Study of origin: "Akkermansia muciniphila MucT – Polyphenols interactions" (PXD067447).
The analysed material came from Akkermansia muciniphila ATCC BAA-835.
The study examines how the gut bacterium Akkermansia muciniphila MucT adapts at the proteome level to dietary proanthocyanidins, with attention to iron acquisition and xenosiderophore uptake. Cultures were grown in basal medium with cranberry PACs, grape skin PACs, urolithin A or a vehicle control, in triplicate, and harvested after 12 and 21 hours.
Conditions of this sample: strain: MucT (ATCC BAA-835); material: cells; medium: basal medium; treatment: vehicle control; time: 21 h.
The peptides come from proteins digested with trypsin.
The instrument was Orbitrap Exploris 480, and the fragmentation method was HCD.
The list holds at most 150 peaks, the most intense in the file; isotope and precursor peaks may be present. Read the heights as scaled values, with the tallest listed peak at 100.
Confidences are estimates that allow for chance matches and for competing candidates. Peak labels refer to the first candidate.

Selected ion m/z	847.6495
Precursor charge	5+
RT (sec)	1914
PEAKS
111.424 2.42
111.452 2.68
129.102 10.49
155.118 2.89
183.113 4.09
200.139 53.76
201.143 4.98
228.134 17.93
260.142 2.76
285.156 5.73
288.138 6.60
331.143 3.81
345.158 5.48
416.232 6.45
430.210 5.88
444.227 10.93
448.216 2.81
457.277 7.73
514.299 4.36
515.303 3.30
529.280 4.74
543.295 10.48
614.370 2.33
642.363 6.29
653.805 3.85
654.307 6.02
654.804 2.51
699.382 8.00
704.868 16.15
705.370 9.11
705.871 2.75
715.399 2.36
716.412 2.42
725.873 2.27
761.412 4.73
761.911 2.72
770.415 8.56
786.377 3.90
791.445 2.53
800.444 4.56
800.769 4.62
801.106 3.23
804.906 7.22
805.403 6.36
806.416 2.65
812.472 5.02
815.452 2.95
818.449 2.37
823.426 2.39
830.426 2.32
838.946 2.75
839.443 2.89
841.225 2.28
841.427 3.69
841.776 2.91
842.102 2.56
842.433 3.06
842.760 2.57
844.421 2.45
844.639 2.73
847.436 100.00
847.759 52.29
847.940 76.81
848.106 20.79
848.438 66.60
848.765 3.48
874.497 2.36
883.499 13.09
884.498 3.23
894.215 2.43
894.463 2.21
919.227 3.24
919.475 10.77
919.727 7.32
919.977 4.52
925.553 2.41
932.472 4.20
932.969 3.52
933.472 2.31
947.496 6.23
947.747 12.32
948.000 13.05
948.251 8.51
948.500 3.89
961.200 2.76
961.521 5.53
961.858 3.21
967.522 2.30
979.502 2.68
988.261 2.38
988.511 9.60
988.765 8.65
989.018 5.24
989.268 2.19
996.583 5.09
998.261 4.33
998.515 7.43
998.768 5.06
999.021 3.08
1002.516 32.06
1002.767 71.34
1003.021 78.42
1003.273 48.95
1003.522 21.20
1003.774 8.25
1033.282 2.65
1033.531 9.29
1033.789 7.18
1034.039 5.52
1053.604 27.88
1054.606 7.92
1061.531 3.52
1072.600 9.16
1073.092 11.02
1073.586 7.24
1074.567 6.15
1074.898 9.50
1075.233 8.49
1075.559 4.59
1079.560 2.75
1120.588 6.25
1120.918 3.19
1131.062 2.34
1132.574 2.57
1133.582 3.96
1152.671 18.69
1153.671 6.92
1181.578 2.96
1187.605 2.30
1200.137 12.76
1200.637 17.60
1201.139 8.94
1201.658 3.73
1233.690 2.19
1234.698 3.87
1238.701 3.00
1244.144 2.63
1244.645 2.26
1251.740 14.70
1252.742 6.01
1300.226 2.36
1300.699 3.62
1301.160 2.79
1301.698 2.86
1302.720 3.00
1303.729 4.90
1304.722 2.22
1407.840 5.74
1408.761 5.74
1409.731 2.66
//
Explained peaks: 1061.531 y10, 704.868 y13++, 761.412 y14++, 874.497 y16++, 967.522 y18++, 1072.600 y20++, 715.399 y20+++, 1200.137 y23++, 800.444 y23+++, 961.200 y28+++, 1074.567 y31+++, 228.134 b2, 285.156 b3, 448.216 b4, 1244.144 b24++, 129.102 y1-H2O, 430.210 b4-H2O, 543.295 b5-H2O, 200.139 a2, 201.143 a2 isotope, 705.370 y13++ isotope, 705.871 y13++ 2nd isotope, 761.911 y14++ isotope, 1073.092 y20++ isotope, 1073.586 y20++ 2nd isotope, 1074.898 y31+++ isotope, 1075.233 y31+++ 2nd isotope, 1075.559 y31+++ 3rd isotope, 1200.637 y23++ isotope, 1201.139 y23++ 2nd isotope, 1244.645 b24++ isotope
Peptide candidates: {"NIGYLTDVHPKDAPGEKPSAPIADLILPHLGANTREANTK": "90%"}
Modified residues: none
Molecular formula: C187H301N53O59
Error: -1.7 ppm
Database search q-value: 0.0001
From protein: D-3-phosphoglycerate dehydrogenase (Amuc_0705, B2UQ07)